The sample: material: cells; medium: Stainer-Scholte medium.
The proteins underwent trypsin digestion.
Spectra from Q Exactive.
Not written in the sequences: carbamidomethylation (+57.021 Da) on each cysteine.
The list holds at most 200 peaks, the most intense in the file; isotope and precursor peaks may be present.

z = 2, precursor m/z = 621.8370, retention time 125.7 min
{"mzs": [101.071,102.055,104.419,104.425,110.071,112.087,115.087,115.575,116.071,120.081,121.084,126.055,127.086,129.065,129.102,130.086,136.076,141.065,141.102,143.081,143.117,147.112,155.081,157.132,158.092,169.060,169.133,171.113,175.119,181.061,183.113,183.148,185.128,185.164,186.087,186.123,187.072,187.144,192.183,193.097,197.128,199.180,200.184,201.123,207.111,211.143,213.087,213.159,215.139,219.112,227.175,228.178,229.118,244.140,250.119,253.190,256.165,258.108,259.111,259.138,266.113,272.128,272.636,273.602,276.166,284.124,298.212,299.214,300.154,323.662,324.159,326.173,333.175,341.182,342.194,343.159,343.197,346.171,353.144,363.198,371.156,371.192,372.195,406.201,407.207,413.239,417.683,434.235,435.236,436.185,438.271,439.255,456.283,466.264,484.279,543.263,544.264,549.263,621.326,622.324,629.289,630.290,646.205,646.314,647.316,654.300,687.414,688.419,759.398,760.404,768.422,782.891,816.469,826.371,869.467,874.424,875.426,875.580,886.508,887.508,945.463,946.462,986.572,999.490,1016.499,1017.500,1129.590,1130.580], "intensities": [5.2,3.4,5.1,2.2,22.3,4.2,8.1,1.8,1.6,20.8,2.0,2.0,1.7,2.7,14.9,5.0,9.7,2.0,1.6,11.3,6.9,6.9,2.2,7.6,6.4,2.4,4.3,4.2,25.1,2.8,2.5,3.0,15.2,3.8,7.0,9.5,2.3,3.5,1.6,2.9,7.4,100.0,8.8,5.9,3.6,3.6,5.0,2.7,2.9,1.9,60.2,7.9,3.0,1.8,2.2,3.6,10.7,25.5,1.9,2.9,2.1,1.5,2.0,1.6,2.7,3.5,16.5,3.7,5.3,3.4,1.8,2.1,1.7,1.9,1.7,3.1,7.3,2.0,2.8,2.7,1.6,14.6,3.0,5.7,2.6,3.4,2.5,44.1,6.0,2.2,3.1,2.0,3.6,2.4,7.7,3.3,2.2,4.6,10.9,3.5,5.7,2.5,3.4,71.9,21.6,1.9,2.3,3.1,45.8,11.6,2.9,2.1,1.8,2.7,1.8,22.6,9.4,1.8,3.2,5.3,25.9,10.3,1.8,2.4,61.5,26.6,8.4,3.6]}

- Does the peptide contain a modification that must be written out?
  No, none to report.

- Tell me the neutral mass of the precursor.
  Neutral mass = 2 × (m/z − 1.00728) = 1241.659 Da.

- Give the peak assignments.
  - y1, 175.119
- y2, 276.166
- y3, 363.198
- y4, 434.235
- y5, 549.263
- y6, 646.314
- y6^2, 323.662
- y7, 759.398
- y8, 874.424
- y9, 945.463
- y10, 1016.499
- y11, 1129.590
- b2, 227.175
- b3, 298.212
- b5, 484.279
- y1-17, 158.092
- y2-17, 259.138
- y3-17, 346.171
- y6-17, 629.289
- b5-18, 466.264
- a2, 199.180
- a5, 456.283
- int. AA-28, 115.087
- int. AA, 143.081
- int. LA-28, 157.132
- int. LP-28, 183.148
- int. LA, 185.128
- int. AD, 187.072
- int. DL-28, 201.123
- int. LP, 211.143
- int. PD, 213.087
- int. DL, 229.118
- int. LAA, 256.165
- int. AAD, 258.108
- int. PDA, 284.124
- int. ADL, 300.154
- int. DLP, 326.173
- int. PDAS, 371.156
- int. LAAD, 371.192
- imm(R-17), 112.087
- a2 M+1, 200.184
- b2 M+1, 228.178
- int. AAD M+1, 259.111
- b3 M+1, 299.214
- int. LAAD M+1, 372.195
- y4 M+1, 435.236
- y6-17 M+1, 630.290
- y6 M+1, 647.316
- y7 M+1, 760.404
- y8 M+1, 875.426
- y9 M+1, 946.462
- y10 M+1, 1017.500

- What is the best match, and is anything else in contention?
  ILAADLPDASTR
Confidence: 99%

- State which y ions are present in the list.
  y1, y2, y3, y4, y5, y6, y7, y8, y9, y10 and y11.

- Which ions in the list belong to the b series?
  b2, b3 and b5.

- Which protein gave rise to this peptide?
  Coproporphyrinogen-III oxidase (hemN, A0ABR4RCJ9), residues 289 to 300.

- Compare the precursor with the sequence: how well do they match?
  The mass error is -1.7 ppm, as the calculated m/z is 621.8381.